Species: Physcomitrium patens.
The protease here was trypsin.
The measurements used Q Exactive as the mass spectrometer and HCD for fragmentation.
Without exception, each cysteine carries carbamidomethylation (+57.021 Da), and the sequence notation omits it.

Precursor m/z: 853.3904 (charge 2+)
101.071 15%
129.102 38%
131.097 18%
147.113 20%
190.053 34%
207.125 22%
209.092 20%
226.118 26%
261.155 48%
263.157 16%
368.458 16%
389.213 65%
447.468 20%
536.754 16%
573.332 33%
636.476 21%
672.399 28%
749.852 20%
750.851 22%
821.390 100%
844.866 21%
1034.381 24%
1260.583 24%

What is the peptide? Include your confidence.
* (ac)-M(ox)QQDKDDDVALGANK (confidence 99%)

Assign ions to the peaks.
y1: 147.11
y2: 261.16
y4: 389.21
y6: 573.33
y7: 672.40
y12: 1260.58
b1: 190.05
b8: 1034.38
y1-H2O: 129.10
y14-H2O++: 749.85
prec-CH4SO++: 821.39
prec-NH3++: 844.87
Q immonium: 101.07

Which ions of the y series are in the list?
y1, y2, y4, y6, y7 and y12.

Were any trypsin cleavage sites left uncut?
The missed-cleavage count is 1, with no cut after K5.

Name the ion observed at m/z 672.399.
m/z 672.399 is y7: the last 7 residues (VALGANK), charge 1+.